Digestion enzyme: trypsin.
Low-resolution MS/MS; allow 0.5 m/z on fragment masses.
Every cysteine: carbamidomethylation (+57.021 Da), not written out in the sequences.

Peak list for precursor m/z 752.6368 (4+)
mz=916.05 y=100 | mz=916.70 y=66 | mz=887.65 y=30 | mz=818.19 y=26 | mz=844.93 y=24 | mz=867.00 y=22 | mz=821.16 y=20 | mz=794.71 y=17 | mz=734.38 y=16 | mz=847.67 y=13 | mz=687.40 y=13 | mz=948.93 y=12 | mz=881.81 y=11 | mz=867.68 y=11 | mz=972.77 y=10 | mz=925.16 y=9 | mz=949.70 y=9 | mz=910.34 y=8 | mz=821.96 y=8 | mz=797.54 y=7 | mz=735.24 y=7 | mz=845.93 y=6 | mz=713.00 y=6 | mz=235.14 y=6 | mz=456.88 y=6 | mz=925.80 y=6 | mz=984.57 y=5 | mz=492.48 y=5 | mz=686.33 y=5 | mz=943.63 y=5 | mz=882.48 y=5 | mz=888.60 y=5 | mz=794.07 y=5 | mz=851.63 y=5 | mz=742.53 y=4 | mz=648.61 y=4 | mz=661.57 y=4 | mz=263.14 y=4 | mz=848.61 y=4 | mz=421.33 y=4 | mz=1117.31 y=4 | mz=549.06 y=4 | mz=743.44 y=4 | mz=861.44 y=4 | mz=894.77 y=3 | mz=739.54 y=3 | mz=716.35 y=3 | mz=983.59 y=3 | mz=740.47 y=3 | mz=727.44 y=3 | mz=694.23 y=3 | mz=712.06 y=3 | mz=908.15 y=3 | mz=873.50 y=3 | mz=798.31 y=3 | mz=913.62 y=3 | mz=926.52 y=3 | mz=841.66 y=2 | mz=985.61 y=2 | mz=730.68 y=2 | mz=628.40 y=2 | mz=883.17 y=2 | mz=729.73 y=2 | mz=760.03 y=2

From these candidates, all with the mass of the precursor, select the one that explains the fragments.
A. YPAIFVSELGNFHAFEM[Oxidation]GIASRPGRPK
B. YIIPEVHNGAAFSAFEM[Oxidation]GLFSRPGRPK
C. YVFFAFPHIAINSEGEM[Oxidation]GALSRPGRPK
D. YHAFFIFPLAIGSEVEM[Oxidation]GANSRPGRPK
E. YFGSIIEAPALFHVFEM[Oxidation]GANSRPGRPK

C = YVFFAFPHIAINSEGEM[Oxidation]GALSRPGRPK. Matched ions (b and y): 6 for A, 7 for B, 19 for C, 7 for D and 6 for E.

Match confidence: firm, 98%
Peak labels: {"916.05": "y25³⁺", "867.00": "y24³⁺", "794.71": "y15²⁺", "847.67": "b15²⁺", "910.34": "y8", "686.33": "y13²⁺", "263.14": "b2"}